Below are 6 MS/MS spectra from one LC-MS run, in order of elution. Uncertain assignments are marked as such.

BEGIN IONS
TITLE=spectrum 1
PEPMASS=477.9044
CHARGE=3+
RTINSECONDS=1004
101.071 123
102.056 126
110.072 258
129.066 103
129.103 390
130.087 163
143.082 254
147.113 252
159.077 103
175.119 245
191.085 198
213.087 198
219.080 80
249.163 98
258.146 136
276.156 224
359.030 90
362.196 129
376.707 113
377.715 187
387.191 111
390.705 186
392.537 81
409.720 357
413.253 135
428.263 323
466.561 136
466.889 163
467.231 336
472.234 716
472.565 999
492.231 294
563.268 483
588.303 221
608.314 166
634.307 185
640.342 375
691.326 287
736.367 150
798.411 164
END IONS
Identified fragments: 147.113: y1; 276.156: y2; 492.231: y4; 563.268: y5; 634.307: y6; 691.326: y7; 428.263: b4; 640.342: b6; 798.411: b8; 129.103: y1-H2O; 130.087: y1-NH3; 258.146: y2-H2O; 387.191: y3-H2O; 362.196: b7-H2O²⁺; 390.705: b8-H2O²⁺; 472.234: precursor-NH3³⁺; 101.071: internal GA-CO; 129.066: internal GA; 143.082: internal AA; 159.077: internal GT; 213.087: internal PD; 102.056: imm E; 472.565: precursor-NH3³⁺ iso1
Call: LRGTPDTGAASEEK
Certainty: high, 90%
Other possibilities: -
Calculated mass: 1430.7001 Da | Order not shown by the fragments: L1-T4, P5-D6, S11-E12

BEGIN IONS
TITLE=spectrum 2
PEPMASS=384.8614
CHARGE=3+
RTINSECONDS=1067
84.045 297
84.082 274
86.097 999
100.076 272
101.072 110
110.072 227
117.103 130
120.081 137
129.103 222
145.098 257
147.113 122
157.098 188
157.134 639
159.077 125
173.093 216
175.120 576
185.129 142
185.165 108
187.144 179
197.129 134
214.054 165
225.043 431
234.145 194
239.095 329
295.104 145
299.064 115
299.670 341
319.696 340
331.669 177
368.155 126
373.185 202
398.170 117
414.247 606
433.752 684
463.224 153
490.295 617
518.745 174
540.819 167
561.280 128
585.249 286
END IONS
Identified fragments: no assignments
Call: no reliable match

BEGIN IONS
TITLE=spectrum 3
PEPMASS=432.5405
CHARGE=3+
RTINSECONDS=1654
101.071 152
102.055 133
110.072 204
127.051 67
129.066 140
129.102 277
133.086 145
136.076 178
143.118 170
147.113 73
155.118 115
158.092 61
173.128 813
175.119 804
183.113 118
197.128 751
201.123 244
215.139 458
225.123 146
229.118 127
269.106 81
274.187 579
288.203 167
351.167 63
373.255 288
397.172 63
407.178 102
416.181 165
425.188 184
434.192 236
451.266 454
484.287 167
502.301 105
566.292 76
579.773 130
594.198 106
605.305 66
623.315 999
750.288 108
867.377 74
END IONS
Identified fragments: 175.119: y1; 274.187: y2; 373.255: y3; 502.301: y4; 867.377: y7; 434.192: y7²⁺; 201.123: b2; 158.092: y1-NH3; 484.287: y4-H2O; 425.188: y7-H2O²⁺; 183.113: b2-H2O; 173.128: a2; 594.198: internal PE[Cation:Al]DEV; 102.055: imm E
Call: TVEVPEDEVVR plus an aluminium ion in place of three protons (+23.958 Da), site not determined
Certainty: high, 90%
Other possibilities: -

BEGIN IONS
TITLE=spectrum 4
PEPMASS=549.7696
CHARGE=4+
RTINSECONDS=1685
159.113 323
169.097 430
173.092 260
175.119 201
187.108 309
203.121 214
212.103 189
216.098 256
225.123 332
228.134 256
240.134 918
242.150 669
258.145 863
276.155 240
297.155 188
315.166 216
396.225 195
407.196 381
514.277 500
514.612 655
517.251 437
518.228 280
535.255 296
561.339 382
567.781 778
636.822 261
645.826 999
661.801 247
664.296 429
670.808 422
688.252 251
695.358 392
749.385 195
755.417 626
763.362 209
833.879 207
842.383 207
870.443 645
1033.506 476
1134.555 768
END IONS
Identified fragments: 276.155: y2; 407.196: y3; 535.255: y4; 664.296: y5; 763.362: y6; 670.808: y11²⁺; 842.383: y14²⁺; 242.150: b2; 258.145: y2-H2O; 518.228: y4-NH3; 661.801: y11-H2O²⁺; 225.123: b2-NH3; 396.225: b4-H2O; 297.155: internal VSQ-H2O; 315.166: internal VSQ
Call: LQTAVSQQPNKDVVEQMEK plus an aluminium ion in place of three protons (+23.958 Da), site not determined
Certainty: low, 40%
Other possibilities: -

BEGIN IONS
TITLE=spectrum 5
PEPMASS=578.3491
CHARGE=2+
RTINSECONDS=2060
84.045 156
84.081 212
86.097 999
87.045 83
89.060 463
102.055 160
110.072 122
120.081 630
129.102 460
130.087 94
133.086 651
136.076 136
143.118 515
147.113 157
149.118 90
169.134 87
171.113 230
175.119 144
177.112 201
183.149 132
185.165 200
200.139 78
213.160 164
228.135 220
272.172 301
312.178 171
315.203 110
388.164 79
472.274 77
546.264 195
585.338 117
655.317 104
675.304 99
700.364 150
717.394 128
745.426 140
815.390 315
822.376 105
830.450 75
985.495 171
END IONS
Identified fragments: 147.113: y1; 315.203: y3; 830.450: y7; 472.274: y8²⁺; 213.160: b2; 129.102: y1-H2O; 130.087: y1-NH3; 200.139: y2-H2O; 185.165: a2; 388.164: internal LC[Carbamidomethyl]N; 84.081: imm K-NH3; 86.097: imm L/I
Call: VLLC[Carbamidomethyl]NLKPAK
Certainty: moderate, 75%
Other possibilities: -

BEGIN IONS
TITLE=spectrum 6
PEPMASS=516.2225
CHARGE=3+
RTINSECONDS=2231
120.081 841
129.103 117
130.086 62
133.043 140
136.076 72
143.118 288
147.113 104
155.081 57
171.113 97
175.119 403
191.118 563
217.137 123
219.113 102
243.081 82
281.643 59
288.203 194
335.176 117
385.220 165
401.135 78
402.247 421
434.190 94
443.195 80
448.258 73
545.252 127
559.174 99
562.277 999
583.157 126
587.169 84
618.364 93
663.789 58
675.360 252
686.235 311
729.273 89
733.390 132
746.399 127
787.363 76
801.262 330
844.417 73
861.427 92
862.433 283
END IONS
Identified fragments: 175.119: y1; 288.203: y2; 402.247: y3; 562.277: y4; 281.643: y4²⁺; 675.360: y5; 746.399: y6; 861.427: y7; 219.113: b2; 587.169: b5; 686.235: b6; 801.262: b7; 385.220: y3-NH3; 545.252: y4-NH3; 191.118: a2; 559.174: a5; 120.081: imm F; 133.043: imm C(cam)
Call: AFDNDVDALC[Carbamidomethyl]NLR with an aluminium ion in place of three protons (+23.958 Da) (unlocalised)
Certainty: high, 90%
Other possibilities: -

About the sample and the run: The origin of the sample is Mus musculus. Proximity labelling study identifying proteins near mitofusin 2: biotinylated proteins from mouse B16F10 melanoma cells stably expressing TurboID-MFN2 were enriched on streptavidin beads and analysed by proteomics. Sample details: strain: B16F10; material: cells; genotype: stable expression of TurboID-MFN2; extract: streptavidin pull-down of biotinylated proteins. Cleaved with trypsin. The peptide ions were fragmented by HCD; the mass spectrometer was Q Exactive.